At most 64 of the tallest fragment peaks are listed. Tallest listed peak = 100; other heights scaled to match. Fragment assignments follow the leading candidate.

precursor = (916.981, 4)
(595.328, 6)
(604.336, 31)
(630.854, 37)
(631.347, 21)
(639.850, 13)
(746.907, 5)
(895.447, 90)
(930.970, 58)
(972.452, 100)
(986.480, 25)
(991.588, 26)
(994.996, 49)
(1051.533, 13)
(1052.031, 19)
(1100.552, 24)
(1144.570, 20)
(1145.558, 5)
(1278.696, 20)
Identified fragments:
972.452	y8
1100.552	y9 +K
895.447	y16++
930.970	y17++ +A
994.996	y18++ +Q
1051.533	y19++ +I
1144.570	y21++ +DA
991.588	b10
604.336	b12++ +DT
1278.696	b13 +A
639.850	b13++
746.907	b15++ +VD
986.480	y18-NH3++
595.328	b12-H2O++
630.854	b13-H2O++
1052.031	y19++ iso1
Call: VVIVTAHSAIDTAVDAIQAGAADYLVKPC(cam)SPDQLR
Confidence: good, 90%
Modified residues: carbamidomethylation on C29
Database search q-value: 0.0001
Source protein: Alginate biosynthesis transcriptional regulatory protein AlgB (algB, Q88RJ6)
Protein positions: 83-117
Organism: Pseudomonas putida
Neutral mass: 3663.895 Da
Stretches of unproven order: V1-I10, D11-T12, G20-V26, P28-R35

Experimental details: The material is from Pseudomonas putida KT2440. The protease here was trypsin. The peptides were measured on LTQ Orbitrap XL.